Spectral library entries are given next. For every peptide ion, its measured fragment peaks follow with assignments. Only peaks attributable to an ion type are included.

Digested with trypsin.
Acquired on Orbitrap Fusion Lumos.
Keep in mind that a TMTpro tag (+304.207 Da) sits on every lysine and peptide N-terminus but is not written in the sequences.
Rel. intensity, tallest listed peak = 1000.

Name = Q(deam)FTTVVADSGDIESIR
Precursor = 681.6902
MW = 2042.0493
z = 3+
| m/z | rel_int | assignment |
| :--- | :--- | :--- |
| 175.118 | 178 | y1 |
| 201.123 | 66 | TV internal |
| 229.118 | 83 | DI internal |
| 286.140 | 79 | VAD internal |
| 305.214 | 77 | intact tag |
| 375.234 | 177 | y3 |
| 434.256 | 313 | b1 |
| 504.277 | 145 | y4 |
| 553.328 | 44 | a2 |
| 581.325 | 282 | b2 |
| 617.361 | 383 | y5 |
| 664.362 | 197 | b3-H2O |
| 732.386 | 124 | y6 |
| 765.410 | 1000 | b4-H2O |
| 783.419 | 907 | b4 |
| 789.407 | 338 | y7 |
| 854.494 | 69 | a5 |
| 864.476 | 186 | b5-H2O |
| 876.440 | 570 | y8 |
| 882.490 | 504 | b5 |
| 981.560 | 88 | b6 |
| 991.468 | 640 | y9 |
| 1044.497 | 75 | y10-H2O |
| 1062.502 | 664 | y10 |
| 1161.575 | 318 | y11 |
Confidence: 99%

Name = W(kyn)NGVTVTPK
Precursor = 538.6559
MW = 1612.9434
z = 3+
| m/z | rel_int | assignment |
| :--- | :--- | :--- |
| 201.123 | 114 | VT internal |
| 274.689 | 289 | y2 2+ |
| 302.170 | 49 | TVT internal |
| 305.214 | 147 | intact tag |
| 451.319 | 424 | y1 |
| 495.287 | 100 | b1 |
| 548.371 | 1000 | y2 |
| 609.331 | 102 | b2 |
| 649.418 | 165 | y3 |
| 666.351 | 374 | b3 |
| 737.424 | 132 | a4 |
| 765.419 | 264 | b4 |
| 848.457 | 232 | b5-H2O |
| 866.467 | 158 | b5 |
| 965.537 | 27 | b6 |
Confidence: 90%

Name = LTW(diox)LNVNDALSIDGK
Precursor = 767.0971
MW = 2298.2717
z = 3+
| m/z | rel_int | assignment |
| :--- | :--- | :--- |
| 159.091 | 514 | imm. W |
| 305.214 | 150 | intact tag |
| 329.145 | 103 | VND internal |
| 418.297 | 243 | b1 |
| 451.319 | 208 | y1 |
| 508.341 | 795 | y2 |
| 519.345 | 164 | b2 |
| 623.367 | 1000 | y3 |
| 736.453 | 292 | y4 |
| 737.410 | 782 | b3 |
| 822.503 | 104 | a4 |
| 823.484 | 563 | y5 |
| 850.497 | 436 | b4 |
| 964.541 | 815 | b5 |
| 1063.610 | 254 | b6 |
| 1292.680 | 104 | b8 |
| 1363.724 | 66 | b9 |
Confidence: 90%